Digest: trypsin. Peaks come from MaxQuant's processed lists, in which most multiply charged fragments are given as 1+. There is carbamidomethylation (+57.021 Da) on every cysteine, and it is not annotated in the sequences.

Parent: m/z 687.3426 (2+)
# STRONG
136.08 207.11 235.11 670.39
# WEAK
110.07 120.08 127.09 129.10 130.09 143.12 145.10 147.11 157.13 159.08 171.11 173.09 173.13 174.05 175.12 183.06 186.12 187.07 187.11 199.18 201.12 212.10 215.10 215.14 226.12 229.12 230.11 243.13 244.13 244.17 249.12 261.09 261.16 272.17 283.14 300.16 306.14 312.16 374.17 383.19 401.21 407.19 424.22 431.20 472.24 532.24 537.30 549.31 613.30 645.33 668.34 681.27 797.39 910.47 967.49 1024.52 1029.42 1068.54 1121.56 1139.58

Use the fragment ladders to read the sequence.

The precursor, m/z 687.3426 with charge state 2+, has neutral mass 1372.671 Da.

y series, C-terminal residue first, counted from water plus a proton (19.018):
y1 147.11: +128.09 = K
y2 261.16: +114.05 = N
y3 424.22: +163.06 = Y
y4 537.30: +113.08 = L/I
y5 668.34: +131.04 = M
y6 797.39: +129.05 = E
y7 910.47: +113.08 = L/I
y8 967.49: +57.02 = G
y9 1068.54: +101.05 = T
y10 1139.58: +71.04 = A
Whole peptide (MH+) minus the last y ion: 234.10 = maybe A + Y, or F + S, or H + P; order not shown

b series, reading in from the N-terminus, initial value a proton (1.007):
b2 235.11: +234.10 = maybe A + Y, or F + S, or H + P; order not shown
b3 306.14: +71.03 = A
b4 407.19: +101.05 = T

Partial sequence: [gap 234.10]ATGLEMLYNK. Leu and Ile weigh the same, so both are written L.

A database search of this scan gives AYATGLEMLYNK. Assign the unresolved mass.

234.10 = AY (calculated 234.100)
Its calculated mass is 1372.670 Da, and the precursor gives 1372.671.

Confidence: 99%
Labelled peaks: 207.11 [a2] | 136.08 [imm Y] | 235.11 [b2] | 129.10 [y1-H2O] | 261.16 [y2] | 424.22 [y3] | 147.11 [y1] | 967.49 [y8] | 537.30 [y4] | 300.16 [int(GLE)] | 668.34 [y5] | 797.39 [y6] | 306.14 [b3] | 173.09 [int(AT)] | 1068.54 [y9] | 130.09 [y1-NH3] | 1139.58 [y10] | 407.19 [b4] | 159.08 [int(TG)] | 212.10 [int(ATG-H2O)] | 261.09 [int(EM)] | 243.13 [int(LE)] | 244.13 [y2-NH3] | 171.11 [int(GL)] | 143.12 [int(GL-CO)] | 145.10 [int(AT-CO)] | 910.47 [y7] | 215.14 [int(LE-CO)] | 401.21 [int(TGLE)] | 431.20 [int(GLEM)] | 230.11 [int(ATG)] | 1121.56 [y10-H2O]